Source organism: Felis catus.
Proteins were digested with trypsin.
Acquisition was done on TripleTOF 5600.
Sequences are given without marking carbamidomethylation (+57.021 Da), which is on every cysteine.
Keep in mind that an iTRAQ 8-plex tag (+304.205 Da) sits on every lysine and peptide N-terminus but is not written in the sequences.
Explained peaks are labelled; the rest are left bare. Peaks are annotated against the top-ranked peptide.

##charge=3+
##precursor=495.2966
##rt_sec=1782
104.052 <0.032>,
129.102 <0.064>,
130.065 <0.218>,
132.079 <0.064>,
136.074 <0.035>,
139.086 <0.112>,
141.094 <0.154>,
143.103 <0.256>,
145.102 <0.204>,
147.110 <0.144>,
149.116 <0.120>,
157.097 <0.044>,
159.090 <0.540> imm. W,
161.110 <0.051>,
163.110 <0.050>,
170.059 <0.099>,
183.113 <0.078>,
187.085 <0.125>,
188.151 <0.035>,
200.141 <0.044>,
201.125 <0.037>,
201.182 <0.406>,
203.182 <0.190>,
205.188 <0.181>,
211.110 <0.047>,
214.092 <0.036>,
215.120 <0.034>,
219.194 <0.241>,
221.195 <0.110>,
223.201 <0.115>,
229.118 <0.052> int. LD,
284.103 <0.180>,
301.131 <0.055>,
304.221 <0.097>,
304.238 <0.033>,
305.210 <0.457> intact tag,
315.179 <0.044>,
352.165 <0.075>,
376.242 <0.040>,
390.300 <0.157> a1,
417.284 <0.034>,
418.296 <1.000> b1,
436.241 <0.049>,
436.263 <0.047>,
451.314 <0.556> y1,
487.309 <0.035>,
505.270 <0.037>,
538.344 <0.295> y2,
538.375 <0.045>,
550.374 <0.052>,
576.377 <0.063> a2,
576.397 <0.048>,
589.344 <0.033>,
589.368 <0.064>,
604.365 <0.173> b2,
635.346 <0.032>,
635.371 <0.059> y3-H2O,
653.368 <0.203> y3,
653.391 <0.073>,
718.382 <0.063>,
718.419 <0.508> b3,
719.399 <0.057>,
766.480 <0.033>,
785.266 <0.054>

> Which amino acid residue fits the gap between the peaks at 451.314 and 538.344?
They sit 87.030 apart, and that matches serine (S) (residue mass 87.032).

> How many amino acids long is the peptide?
Peptide length = 7 residues.

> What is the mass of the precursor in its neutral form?
First m/z − 1.00728, then × 3: 1482.868 Da.

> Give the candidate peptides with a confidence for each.
* LWNLDSK	secure, 99%